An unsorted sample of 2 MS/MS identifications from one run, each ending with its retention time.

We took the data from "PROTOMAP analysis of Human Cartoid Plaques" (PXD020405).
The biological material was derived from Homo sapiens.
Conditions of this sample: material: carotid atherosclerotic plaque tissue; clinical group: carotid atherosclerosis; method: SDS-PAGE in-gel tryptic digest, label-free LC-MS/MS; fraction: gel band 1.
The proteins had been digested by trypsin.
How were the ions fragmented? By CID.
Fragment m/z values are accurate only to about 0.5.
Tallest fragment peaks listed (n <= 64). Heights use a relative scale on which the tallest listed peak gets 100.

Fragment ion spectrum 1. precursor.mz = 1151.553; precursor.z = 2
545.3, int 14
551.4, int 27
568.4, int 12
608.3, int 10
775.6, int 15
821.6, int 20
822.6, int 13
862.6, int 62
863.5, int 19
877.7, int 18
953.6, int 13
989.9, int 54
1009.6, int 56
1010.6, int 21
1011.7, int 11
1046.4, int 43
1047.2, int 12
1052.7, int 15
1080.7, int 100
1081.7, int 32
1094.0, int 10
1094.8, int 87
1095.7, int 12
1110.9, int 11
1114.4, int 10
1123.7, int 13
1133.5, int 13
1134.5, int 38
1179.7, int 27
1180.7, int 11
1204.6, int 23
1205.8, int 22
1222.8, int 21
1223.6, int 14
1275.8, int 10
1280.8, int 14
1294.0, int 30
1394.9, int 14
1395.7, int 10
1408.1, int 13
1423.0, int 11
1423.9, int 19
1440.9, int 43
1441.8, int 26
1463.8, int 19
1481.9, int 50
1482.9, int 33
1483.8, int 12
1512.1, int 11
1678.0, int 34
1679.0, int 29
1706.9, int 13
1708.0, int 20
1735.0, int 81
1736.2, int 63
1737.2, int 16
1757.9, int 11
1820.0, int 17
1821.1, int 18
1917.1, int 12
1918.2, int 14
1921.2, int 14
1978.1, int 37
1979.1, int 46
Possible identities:
1) NPLGE[Carbamidomethyl]GPVSNTVAFSTESADPR (85%)
Peak annotations:
545.3, int 14 [y5]
551.4, int 27 [b5-NH3]
568.4, int 12 [b5]
608.3, int 10 [b6-NH3]
775.6, int 15 [y7]
821.6, int 20 [b8]
822.6, int 13 [b8 isotope]
862.6, int 62 [y8]
863.5, int 19 [y8 isotope]
877.7, int 18 [unknown]
953.6, int 13 [unknown]
989.9, int 54 [y19++]
1009.6, int 56 [y9]
1010.6, int 21 [y9 isotope]
1011.7, int 11 [unknown]
1046.4, int 43 [y20++]
1047.2, int 12 [unknown]
1052.7, int 15 [unknown]
1080.7, int 100 [y10]
1081.7, int 32 [y10 isotope]
1094.0, int 10 [unknown]
1094.8, int 87 [y21++]
1095.7, int 12 [unknown]
1110.9, int 11 [unknown]
1114.4, int 10 [unknown]
1123.7, int 13 [b11]
1133.5, int 13 [unknown]
1134.5, int 38 [unknown]
1179.7, int 27 [y11]
1180.7, int 11 [y11 isotope]
1204.6, int 23 [unknown]
1205.8, int 22 [unknown]
1222.8, int 21 [b12]
1223.6, int 14 [b12 isotope]
1275.8, int 10 [b13-H2O]
1280.8, int 14 [y12]
1294.0, int 30 [unknown]
1394.9, int 14 [y13]
1395.7, int 10 [y13 isotope]
1408.1, int 13 [unknown]
1423.0, int 11 [unknown]
1423.9, int 19 [b14-NH3]
1440.9, int 43 [b14]
1441.8, int 26 [b14 isotope]
1463.8, int 19 [unknown]
1481.9, int 50 [y14]
1482.9, int 33 [y14 isotope]
1483.8, int 12 [unknown]
1512.1, int 11 [unknown]
1678.0, int 34 [y16]
1679.0, int 29 [y16 isotope]
1706.9, int 13 [unknown]
1708.0, int 20 [unknown]
1735.0, int 81 [y17]
1736.2, int 63 [unknown]
1737.2, int 16 [unknown]
1757.9, int 11 [b17]
1820.0, int 17 [unknown]
1821.1, int 18 [unknown]
1917.1, int 12 [unknown]
1918.2, int 14 [unknown]
1921.2, int 14 [unknown]
1978.1, int 37 [y19]
1979.1, int 46 [y19 isotope]
Retention time: 97.7 min

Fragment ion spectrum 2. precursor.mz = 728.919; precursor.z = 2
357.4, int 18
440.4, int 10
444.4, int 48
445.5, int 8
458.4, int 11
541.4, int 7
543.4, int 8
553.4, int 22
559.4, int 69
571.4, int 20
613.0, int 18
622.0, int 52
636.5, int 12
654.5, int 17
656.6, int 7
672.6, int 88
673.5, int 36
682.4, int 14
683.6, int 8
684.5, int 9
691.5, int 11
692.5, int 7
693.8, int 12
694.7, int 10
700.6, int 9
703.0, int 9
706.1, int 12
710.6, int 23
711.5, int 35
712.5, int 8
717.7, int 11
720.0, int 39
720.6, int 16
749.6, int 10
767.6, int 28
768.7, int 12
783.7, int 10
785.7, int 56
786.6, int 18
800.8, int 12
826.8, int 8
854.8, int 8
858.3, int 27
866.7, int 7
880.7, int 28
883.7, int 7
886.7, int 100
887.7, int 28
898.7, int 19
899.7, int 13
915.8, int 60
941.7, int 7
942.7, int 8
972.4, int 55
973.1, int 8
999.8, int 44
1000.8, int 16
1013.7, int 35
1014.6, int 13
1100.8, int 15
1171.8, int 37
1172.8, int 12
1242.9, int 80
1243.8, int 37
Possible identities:
1) TLAD[Carbamidomethyl]LTLLDSPIK (90%)
Peak annotations:
357.4, int 18 [y3]
440.4, int 10 [b4-H2O]
444.4, int 48 [y4]
445.5, int 8 [y4 isotope]
458.4, int 11 [b4]
541.4, int 7 [y5-H2O]
543.4, int 8 [a5]
553.4, int 22 [b5-H2O]
559.4, int 69 [y5]
571.4, int 20 [b5]
613.0, int 18 [unknown]
622.0, int 52 [y11++]
636.5, int 12 [unknown]
654.5, int 17 [b6-H2O]
656.6, int 7 [unknown]
672.6, int 88 [y6]
673.5, int 36 [y6 isotope]
682.4, int 14 [unknown]
683.6, int 8 [unknown]
684.5, int 9 [unknown]
691.5, int 11 [unknown]
692.5, int 7 [unknown]
693.8, int 12 [unknown]
694.7, int 10 [unknown]
700.6, int 9 [unknown]
703.0, int 9 [unknown]
706.1, int 12 [unknown]
710.6, int 23 [unknown]
711.5, int 35 [unknown]
712.5, int 8 [unknown]
717.7, int 11 [unknown]
720.0, int 39 [precursor-H2O++]
720.6, int 16 [unknown]
749.6, int 10 [unknown]
767.6, int 28 [b7-H2O or y7-H2O]
768.7, int 12 [unknown]
783.7, int 10 [unknown]
785.7, int 56 [y7]
786.6, int 18 [y7 isotope]
800.8, int 12 [unknown]
826.8, int 8 [unknown]
854.8, int 8 [unknown]
858.3, int 27 [unknown]
866.7, int 7 [unknown]
880.7, int 28 [b8-H2O]
883.7, int 7 [unknown]
886.7, int 100 [y8]
887.7, int 28 [y8 isotope]
898.7, int 19 [b8]
899.7, int 13 [b8 isotope]
915.8, int 60 [unknown]
941.7, int 7 [unknown]
942.7, int 8 [unknown]
972.4, int 55 [unknown]
973.1, int 8 [unknown]
999.8, int 44 [y9]
1000.8, int 16 [y9 isotope]
1013.7, int 35 [b9]
1014.6, int 13 [b9 isotope]
1100.8, int 15 [b10]
1171.8, int 37 [y10]
1172.8, int 12 [y10 isotope]
1242.9, int 80 [y11]
1243.8, int 37 [y11 isotope]
Retention time: 117.3 min